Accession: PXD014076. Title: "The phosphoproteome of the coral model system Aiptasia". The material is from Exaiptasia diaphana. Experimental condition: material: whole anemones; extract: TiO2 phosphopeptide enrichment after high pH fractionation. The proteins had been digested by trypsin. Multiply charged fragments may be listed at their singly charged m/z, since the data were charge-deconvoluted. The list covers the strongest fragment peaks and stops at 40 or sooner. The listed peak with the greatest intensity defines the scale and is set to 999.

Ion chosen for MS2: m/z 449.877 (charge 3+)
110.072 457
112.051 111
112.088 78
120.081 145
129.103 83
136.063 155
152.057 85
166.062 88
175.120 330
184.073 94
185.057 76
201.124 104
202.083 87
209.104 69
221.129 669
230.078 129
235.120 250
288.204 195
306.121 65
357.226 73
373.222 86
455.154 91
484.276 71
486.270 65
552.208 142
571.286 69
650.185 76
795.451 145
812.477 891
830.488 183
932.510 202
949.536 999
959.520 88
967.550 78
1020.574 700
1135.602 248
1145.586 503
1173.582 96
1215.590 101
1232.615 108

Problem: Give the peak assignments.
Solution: 175.120 is y1; 288.204 is y2; 230.078 is b2; 357.226 is y3-H3PO4; 486.270 is y4-H3PO4; 812.477 is y7-H3PO4; 949.536 is y8-H3PO4; 1020.574 is y9-H3PO4; 1135.602 is y10-H3PO4; 202.083 is a2; 209.104 is internal AH; 110.072 is immonium H; 112.088 is immonium R-NH3

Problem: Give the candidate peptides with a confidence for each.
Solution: NDAHGLRES(+79.97)IR
ID confidence: confident, 99%
Next best: none in contention

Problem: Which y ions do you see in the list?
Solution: y1 and y2.

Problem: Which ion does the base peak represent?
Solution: The ion observed at m/z 949.536 is y8-H3PO4. It represents the last 8 residues (HGLRESIR), charge 1+ after loss of phosphoric acid.

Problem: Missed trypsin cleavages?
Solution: 1 found, after R7.